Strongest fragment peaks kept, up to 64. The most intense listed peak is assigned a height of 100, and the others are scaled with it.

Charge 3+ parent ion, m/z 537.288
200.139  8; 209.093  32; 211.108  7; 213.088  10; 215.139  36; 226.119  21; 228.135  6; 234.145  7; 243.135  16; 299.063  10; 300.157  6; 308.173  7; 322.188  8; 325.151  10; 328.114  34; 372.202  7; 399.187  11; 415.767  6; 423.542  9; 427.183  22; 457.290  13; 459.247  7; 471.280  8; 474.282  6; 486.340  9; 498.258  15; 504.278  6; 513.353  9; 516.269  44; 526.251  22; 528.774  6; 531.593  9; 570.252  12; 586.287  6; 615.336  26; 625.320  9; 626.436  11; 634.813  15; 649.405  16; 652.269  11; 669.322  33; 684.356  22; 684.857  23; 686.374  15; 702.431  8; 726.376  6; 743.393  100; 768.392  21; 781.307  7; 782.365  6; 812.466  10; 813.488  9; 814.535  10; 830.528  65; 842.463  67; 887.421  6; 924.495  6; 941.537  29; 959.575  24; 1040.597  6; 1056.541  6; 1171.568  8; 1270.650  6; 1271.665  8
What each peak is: 743.39: y7, 842.46: y8, 516.27: y4, 328.11: int(PN(deam)D), 669.32: b6, 941.54: y9, 615.34: y5, 684.86: y13^2 isotope, 526.25: int(PN(deam)DVV), 684.36: y13^2, 427.18: int(PN(deam)DV), 226.12: b2-17, 768.39: b7, 498.26: b10^2, 686.37: y6, 570.25: b5, 213.09: int(PN(deam)), 625.32: int(PN(deam)DVVV), 322.19: y2, 308.17: y5^2, 459.25: y3, 372.20: y7^2, 726.38: y7-17, 1270.65: y12, 228.14: int(VGA), 1040.60: y10
Proposed peptides:
1. NKPN(deam)DVVVGAVGHFR - high
Elemental formula: C71H112N22O21; Calculated mass: 1608.8372 Da; Intensity explained: 56%; Backbone bonds with an ion: 11 of 14; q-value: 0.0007; Taxon: Galleria mellonella; Measured neutral mass: 1608.842 Da

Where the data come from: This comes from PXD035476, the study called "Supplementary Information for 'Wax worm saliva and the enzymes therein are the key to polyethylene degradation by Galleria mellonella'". The analysed material came from Galleria mellonella. Sample details: material: saliva; time: larva; medium: beeswax. The protein sample was treated with trypsin for digestion. The data come from Q Exactive HF.